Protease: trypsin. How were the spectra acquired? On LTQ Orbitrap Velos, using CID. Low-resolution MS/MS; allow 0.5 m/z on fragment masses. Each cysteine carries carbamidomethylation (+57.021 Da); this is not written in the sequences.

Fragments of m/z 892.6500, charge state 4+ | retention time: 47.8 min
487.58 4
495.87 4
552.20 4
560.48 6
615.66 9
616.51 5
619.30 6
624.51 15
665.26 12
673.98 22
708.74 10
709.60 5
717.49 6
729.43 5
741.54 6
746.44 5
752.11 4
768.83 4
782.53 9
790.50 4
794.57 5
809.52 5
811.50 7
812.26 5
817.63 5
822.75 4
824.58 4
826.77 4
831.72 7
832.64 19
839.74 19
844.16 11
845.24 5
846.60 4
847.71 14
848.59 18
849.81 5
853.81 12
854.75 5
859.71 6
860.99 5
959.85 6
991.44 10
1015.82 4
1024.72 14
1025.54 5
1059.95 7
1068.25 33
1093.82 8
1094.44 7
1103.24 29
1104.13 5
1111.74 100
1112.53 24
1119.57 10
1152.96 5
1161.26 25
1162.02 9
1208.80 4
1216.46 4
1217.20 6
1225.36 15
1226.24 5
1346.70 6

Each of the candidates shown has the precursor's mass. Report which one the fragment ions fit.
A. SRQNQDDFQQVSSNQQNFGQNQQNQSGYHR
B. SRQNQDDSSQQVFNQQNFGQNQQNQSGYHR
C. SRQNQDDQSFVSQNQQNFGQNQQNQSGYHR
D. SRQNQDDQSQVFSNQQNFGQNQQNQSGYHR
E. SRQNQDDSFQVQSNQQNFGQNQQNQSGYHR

A fits best.

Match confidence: 0.99
Ion assignments: 619.30 is y5 | 624.51 is b10^2+ | 673.98 is b11^2+ | 782.53 is y13^2+ | 839.74 is y14^2+ | 991.44 is b8 | 1024.72 is y17^2+ | 1068.25 is y18^2+ | 1111.74 is y19^2+ | 1119.57 is b9 | 1161.26 is y20^2+ or y29^3+ | 1225.36 is y21^2+ | 1346.70 is b11